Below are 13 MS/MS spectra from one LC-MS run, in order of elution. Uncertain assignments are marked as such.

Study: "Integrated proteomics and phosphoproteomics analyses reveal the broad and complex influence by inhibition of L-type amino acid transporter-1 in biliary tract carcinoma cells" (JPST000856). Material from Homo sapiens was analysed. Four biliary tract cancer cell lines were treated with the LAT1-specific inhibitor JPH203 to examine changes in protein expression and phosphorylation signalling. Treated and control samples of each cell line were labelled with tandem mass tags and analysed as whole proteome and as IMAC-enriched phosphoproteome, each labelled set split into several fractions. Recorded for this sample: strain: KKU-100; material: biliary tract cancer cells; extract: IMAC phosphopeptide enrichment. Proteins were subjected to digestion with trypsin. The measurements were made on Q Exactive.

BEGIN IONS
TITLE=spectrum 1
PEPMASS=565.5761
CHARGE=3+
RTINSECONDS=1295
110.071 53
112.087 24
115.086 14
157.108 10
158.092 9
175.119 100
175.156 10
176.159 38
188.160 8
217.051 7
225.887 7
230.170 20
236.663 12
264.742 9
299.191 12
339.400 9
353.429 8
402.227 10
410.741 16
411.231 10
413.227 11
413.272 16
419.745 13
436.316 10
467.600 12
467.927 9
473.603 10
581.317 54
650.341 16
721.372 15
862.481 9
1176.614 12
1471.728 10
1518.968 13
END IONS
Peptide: unassigned
Measured neutral mass: 1693.706 Da

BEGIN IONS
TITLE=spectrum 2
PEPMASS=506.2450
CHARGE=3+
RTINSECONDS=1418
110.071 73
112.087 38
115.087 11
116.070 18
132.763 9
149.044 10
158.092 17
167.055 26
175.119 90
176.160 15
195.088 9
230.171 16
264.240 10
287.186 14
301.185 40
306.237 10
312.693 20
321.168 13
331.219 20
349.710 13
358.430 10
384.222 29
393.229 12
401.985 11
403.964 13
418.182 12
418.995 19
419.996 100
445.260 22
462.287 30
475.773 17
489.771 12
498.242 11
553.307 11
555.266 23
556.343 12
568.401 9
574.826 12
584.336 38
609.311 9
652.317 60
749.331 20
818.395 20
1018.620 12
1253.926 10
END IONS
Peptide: unassigned
Measured neutral mass: 1515.713 Da

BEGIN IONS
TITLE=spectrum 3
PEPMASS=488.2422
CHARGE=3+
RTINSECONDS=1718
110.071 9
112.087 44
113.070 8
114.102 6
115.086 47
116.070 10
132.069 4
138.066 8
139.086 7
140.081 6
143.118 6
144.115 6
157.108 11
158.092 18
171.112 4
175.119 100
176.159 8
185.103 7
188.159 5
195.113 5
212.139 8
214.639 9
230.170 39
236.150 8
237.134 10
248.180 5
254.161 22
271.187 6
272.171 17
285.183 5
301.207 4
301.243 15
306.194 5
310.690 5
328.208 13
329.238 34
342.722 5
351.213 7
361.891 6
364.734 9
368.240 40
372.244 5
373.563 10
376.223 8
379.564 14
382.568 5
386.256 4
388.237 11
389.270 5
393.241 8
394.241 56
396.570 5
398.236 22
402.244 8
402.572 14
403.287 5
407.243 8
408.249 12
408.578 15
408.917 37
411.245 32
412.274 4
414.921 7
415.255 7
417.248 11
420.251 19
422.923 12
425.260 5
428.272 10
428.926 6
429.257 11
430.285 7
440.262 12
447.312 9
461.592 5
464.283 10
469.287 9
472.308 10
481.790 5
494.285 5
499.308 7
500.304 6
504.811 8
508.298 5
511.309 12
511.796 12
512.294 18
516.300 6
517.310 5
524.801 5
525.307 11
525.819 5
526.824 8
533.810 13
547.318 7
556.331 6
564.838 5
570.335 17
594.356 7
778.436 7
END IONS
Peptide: [TMT6plex]-VTS[Phospho]RTT[Phospho]PRR (prob. 0.25); alternatively [TMT6plex]-VTS[Phospho]RT[Phospho]TPRR (prob. 0.25); alternatively [TMT6plex]-VTSRT[Phospho]T[Phospho]PRR (prob. 0.10)
Same sequence; the site is what is uncertain.
Measured neutral mass: 1461.705 Da
Fragment assignments (top candidate):
* 112.09 = imm R-NH3
* 157.11 = y1-H2O
* 158.09 = y1-NH3
* 175.12 = y1
* 214.64 = y3^2
* 230.17 = cleaved tag
* 301.24 = a1
* 328.21 = b4-H3PO4^2
* 329.24 = b1
* 411.25 = y3-NH3
* 412.27 = b2-H2O
* 428.27 = y3
* 430.29 = b2
* 499.31 = b3-H3PO4
* 511.31 = y4-H3PO4

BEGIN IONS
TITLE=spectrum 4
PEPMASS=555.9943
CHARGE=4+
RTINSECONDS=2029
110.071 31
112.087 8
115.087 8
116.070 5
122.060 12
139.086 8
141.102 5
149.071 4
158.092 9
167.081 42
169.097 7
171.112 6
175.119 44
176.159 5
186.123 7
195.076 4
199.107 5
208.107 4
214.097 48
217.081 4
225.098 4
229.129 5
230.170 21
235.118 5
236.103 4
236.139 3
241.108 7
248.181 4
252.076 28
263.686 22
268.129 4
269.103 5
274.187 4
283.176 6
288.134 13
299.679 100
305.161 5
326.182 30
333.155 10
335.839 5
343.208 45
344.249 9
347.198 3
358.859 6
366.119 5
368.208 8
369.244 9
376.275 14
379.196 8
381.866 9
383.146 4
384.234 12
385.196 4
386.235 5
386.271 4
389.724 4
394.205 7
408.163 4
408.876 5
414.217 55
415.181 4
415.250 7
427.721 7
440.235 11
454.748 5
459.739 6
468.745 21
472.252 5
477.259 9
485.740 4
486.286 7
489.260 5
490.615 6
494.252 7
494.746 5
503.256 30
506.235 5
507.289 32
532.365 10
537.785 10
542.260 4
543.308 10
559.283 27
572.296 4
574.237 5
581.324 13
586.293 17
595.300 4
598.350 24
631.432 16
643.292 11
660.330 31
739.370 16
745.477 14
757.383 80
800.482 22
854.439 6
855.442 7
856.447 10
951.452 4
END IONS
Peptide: [TMT6plex]-RPDHSGGS[Phospho]PS[Phospho]PPTSEPAR (prob. 0.95)
Mods: a TMT 6/10/11-plex tag on the N-terminus, phosphorylation on S8 and phosphorylation on S10; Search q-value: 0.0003; Taxon: Homo sapiens; Measured neutral mass: 2219.948 Da; Order not fixed by the main ion series: P2-D3, S5-G6, S8-S10, P16-A17
Fragment assignments:
* 110.07 = imm H
* 112.09 = imm R-NH3
* 141.10 = int. PA-CO
* 158.09 = y1-NH3
* 169.10 = int. PA
* 171.11 = int. PT-CO
* 175.12 = y1
* 199.11 = int. PT
* 217.08 = int. SE
* 225.10 = int. HS
* 229.13 = y2-NH3
* 230.17 = cleaved tag
* 299.68 = b3^2
* 326.18 = y3-NH3
* 343.21 = y3
* 368.21 = b4^2
* 379.20 = y7^2
* 386.27 = b1
* 415.18 = int. PTSE
* 427.72 = y8^2
* 440.24 = b6^2
* 459.74 = b7-H2O^2
* 468.75 = b7^2
* 472.25 = y4
* 503.26 = b8-H3PO4^2
* 542.26 = y5-NH3
* 559.28 = y5
* 581.32 = b3-NH3
* 598.35 = b3
* 660.33 = y6
* 739.37 = y7-H2O
* 757.38 = y7
* 854.44 = y8

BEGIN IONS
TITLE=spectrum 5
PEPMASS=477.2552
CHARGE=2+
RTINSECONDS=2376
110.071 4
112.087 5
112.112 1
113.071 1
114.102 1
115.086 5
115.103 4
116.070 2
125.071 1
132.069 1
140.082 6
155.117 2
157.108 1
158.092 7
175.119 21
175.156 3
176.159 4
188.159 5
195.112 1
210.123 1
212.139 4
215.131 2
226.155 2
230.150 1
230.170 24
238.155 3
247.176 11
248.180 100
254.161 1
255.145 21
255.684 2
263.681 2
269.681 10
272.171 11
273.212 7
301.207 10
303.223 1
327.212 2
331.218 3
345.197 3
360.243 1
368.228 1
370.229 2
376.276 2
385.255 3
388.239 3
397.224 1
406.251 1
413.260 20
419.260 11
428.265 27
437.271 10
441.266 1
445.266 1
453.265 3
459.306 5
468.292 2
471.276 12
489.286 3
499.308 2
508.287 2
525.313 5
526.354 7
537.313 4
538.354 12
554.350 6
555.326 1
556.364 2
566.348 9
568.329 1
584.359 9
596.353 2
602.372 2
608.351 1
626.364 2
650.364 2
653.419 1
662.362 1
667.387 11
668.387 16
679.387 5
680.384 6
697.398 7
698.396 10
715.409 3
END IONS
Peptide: [Acetyl]-M[Oxidation]PAPRAPR (prob. 0.50)
Measured neutral mass: 952.496 Da
Fragment assignments:
* 112.09 = imm R-NH3
* 157.11 = y1-H2O
* 158.09 = y1-NH3
* 175.12 = y1
* 254.16 = y2-H2O
* 255.15 = y2-NH3
* 272.17 = y2
* 499.31 = y4
* 596.35 = y5
* 650.36 = y6-NH3
* 667.39 = y6

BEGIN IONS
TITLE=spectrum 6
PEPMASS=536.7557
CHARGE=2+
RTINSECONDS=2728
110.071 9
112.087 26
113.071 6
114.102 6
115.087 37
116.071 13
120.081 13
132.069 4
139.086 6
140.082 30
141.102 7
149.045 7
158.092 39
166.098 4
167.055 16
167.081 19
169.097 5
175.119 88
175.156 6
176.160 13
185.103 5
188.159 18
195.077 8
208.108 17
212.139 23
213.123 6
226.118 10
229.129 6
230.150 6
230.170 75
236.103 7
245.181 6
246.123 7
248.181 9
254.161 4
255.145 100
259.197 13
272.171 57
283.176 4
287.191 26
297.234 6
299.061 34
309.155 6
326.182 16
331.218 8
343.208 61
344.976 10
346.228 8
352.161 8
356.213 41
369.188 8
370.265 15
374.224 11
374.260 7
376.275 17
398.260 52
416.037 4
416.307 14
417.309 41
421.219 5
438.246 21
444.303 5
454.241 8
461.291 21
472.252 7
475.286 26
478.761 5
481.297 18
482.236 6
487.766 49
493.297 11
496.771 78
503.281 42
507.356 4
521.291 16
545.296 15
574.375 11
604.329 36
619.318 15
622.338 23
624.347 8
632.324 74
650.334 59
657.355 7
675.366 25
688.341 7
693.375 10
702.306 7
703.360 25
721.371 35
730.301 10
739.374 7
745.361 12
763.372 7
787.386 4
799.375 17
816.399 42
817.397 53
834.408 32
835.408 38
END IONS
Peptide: [TMT6plex]-GS[Phospho]FEAPR (prob. 0.99)
Mods: a TMT 6/10/11-plex tag on the N-terminus and phosphorylation on S2; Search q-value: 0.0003; Taxon: Homo sapiens; Measured neutral mass: 1071.497 Da; Order not fixed by the main ion series: none
Fragment assignments:
* 112.09 = imm R-NH3
* 120.08 = imm F
* 158.09 = y1-NH3
* 175.12 = y1
* 230.17 = cleaved tag
* 254.16 = y2-H2O
* 255.15 = y2-NH3
* 259.20 = a1
* 272.17 = y2
* 287.19 = b1
* 326.18 = y3-NH3
* 343.21 = y3
* 356.21 = b2-H3PO4
* 454.24 = y4-H2O
* 472.25 = y4
* 487.77 = p-H3PO4^2
* 503.28 = b3-H3PO4
* 619.32 = y5
* 632.32 = b4-H3PO4
* 688.34 = y6-H3PO4
* 702.31 = a4
* 703.36 = b5-H3PO4
* 730.30 = b4

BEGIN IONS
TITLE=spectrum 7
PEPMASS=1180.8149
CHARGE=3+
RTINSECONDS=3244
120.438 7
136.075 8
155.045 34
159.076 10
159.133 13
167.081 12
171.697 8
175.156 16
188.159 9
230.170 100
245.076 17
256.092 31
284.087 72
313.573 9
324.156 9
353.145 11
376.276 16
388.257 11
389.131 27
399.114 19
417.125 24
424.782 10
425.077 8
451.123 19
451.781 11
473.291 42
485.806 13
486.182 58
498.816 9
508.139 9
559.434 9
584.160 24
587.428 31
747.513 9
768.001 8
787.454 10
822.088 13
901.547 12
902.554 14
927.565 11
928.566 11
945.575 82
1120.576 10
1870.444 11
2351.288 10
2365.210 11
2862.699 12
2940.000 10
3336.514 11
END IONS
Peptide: none found
Measured neutral mass: 3539.423 Da

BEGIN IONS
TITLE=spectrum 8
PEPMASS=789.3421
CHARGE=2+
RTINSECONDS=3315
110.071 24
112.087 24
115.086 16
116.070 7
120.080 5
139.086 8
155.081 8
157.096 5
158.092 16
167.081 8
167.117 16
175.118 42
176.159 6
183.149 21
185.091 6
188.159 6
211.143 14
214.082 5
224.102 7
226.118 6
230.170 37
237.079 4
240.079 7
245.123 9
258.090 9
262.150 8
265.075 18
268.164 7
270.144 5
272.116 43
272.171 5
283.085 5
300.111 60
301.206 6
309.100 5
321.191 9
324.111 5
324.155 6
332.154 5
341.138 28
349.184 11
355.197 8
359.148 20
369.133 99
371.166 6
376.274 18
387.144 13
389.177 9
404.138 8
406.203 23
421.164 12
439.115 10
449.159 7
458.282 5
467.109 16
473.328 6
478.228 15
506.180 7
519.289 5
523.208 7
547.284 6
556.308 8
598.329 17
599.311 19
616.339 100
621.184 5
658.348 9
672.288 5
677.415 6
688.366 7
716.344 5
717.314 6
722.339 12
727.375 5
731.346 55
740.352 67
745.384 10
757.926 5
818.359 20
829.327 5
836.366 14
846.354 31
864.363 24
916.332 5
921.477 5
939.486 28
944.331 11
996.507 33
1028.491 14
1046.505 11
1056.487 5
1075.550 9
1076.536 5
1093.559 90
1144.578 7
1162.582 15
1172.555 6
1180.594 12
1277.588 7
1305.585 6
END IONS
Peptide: no confident match
Measured neutral mass: 1576.670 Da

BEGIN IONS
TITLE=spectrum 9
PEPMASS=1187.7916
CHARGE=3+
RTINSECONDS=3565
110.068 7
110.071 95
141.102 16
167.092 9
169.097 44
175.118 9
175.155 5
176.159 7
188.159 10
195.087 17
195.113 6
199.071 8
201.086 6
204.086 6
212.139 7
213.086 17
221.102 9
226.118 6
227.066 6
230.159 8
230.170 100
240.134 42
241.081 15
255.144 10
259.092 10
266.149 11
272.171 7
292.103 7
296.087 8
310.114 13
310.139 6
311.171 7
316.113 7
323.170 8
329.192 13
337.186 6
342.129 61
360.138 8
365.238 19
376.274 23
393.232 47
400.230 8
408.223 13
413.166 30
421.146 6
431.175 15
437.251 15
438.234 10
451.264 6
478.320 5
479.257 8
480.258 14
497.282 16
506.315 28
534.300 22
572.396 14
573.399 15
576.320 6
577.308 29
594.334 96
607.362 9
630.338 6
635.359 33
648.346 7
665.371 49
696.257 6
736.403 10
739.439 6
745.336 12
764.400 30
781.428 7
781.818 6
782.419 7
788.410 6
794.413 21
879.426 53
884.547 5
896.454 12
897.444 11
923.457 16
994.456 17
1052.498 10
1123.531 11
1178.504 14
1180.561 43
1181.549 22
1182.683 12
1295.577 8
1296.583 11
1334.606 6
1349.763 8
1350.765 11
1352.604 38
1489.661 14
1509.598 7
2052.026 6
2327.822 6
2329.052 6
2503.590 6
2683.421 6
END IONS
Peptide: no reliable match
Measured neutral mass: 3560.353 Da

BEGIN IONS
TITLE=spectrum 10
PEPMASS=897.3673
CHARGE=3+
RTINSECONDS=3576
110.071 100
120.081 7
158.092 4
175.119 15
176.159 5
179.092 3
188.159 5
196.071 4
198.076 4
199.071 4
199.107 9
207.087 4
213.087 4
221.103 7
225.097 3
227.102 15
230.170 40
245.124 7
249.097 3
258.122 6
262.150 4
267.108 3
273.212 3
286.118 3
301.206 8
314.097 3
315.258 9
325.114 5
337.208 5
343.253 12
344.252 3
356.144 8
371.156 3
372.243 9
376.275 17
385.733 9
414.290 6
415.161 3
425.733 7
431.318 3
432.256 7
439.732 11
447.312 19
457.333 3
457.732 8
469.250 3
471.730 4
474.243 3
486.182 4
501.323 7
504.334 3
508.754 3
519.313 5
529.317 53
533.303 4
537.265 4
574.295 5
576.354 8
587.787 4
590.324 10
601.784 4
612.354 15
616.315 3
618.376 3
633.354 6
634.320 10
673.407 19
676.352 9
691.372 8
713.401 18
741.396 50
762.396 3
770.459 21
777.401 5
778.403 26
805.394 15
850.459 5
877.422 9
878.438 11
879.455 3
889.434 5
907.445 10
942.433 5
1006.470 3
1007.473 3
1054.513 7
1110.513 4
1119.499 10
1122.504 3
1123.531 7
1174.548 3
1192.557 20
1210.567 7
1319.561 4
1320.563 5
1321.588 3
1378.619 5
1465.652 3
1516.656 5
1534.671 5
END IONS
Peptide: [TMT6plex]-LADM[Oxidation]EHS[Phospho]SGESS[Phospho]FESTGTGLSR (prob. 0.55); alternatively [TMT6plex]-LADM[Oxidation]EHSS[Phospho]GESS[Phospho]FESTGTGLSR (prob. 0.20); alternatively [TMT6plex]-LADM[Oxidation]EHS[Phospho]SGES[Phospho]SFESTGTGLSR (prob. 0.15)
Same sequence; the site is what is uncertain.
Taxon: Homo sapiens; Measured neutral mass: 2689.080 Da
Fragment assignments (top candidate):
* 110.07 = imm H
* 120.08 = imm F
* 158.09 = y1-NH3
* 175.12 = y1
* 230.17 = cleaved tag
* 245.12 = y2-NH3
* 262.15 = y2
* 315.26 = a1
* 343.25 = b1
* 414.29 = b2
* 432.26 = y4
* 471.73 = b6^2
* 501.32 = a3
* 529.32 = b3
* 533.30 = y5
* 590.32 = y6
* 612.35 = b4-CH4SO
* 676.35 = b4
* 691.37 = y7
* 741.40 = b5-CH4SO
* 777.40 = a5
* 778.40 = y8
* 805.39 = b5
* 889.43 = y9-H2O
* 907.45 = y9
* 1054.51 = y10
* 1123.53 = y11-H3PO4
* 1210.57 = y12-H3PO4

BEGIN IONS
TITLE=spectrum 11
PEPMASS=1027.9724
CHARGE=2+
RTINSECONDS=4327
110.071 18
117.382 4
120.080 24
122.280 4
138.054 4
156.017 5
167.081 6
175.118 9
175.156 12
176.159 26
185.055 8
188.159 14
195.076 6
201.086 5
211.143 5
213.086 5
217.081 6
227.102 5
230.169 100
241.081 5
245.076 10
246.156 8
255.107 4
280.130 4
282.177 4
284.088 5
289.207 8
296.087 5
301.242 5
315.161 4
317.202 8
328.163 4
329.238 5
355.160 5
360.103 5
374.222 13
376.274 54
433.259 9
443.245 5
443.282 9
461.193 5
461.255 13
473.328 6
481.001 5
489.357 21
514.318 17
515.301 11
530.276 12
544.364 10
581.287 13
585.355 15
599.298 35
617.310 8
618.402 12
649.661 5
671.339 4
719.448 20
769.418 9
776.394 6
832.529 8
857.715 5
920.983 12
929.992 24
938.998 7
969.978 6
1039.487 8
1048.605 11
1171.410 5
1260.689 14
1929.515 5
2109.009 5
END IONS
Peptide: [TMT6plex]-SGSS[Phospho]S[Phospho]PDSEITELK[TMT6plex] (prob. 0.95)
Mods: a TMT 6/10/11-plex tag on the N-terminus, phosphorylation on S4, phosphorylation on S5 and a TMT 6/10/11-plex tag on K14; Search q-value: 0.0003; Taxon: Homo sapiens; Measured neutral mass: 2053.930 Da; Order not fixed by the main ion series: P6-D7, S8-E9
Fragment assignments:
* 230.17 = cleaved tag
* 289.21 = a1
* 317.20 = b1
* 374.22 = b2
* 376.27 = y1
* 433.26 = a3
* 443.25 = b3-H2O
* 461.26 = b3
* 489.36 = y2
* 530.28 = b4-H3PO4
* 618.40 = y3
* 719.45 = y4
* 832.53 = y5
* 1048.61 = y7
* 1260.69 = y9

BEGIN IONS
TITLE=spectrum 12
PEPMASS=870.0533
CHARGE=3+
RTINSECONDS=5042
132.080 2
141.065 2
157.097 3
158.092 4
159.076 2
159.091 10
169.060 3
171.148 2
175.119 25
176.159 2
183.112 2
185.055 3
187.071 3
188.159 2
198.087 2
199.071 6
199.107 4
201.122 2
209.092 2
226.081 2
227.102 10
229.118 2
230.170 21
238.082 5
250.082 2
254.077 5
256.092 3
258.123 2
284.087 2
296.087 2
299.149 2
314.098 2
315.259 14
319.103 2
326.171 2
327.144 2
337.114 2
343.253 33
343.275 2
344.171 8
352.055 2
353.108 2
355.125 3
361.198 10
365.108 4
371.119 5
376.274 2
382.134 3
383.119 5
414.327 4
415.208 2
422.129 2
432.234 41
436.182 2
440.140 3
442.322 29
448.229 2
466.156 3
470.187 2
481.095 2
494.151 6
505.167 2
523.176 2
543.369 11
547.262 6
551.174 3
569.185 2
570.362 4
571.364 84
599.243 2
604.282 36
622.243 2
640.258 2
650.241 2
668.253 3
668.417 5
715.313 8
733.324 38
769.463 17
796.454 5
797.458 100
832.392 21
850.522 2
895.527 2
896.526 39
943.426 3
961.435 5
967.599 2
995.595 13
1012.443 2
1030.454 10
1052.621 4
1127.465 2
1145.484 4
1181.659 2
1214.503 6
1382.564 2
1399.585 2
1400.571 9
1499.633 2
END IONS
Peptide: none found
Measured neutral mass: 2607.138 Da

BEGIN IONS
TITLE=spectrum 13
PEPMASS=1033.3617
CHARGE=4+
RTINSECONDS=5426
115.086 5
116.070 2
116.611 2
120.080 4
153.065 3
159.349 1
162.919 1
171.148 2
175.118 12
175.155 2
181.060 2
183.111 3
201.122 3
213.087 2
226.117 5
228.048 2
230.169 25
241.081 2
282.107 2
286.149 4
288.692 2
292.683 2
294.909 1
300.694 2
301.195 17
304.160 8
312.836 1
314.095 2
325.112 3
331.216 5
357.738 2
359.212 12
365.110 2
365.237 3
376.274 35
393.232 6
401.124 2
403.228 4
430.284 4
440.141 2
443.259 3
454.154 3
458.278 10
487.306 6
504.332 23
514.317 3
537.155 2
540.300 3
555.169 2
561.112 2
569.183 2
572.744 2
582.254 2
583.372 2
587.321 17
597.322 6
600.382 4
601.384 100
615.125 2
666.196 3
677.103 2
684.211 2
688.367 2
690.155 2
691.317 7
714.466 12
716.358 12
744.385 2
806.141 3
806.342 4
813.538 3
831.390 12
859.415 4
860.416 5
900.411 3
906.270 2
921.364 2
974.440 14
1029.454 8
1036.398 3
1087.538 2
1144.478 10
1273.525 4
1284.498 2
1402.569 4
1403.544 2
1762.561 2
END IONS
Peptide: unidentified
Measured neutral mass: 4129.418 Da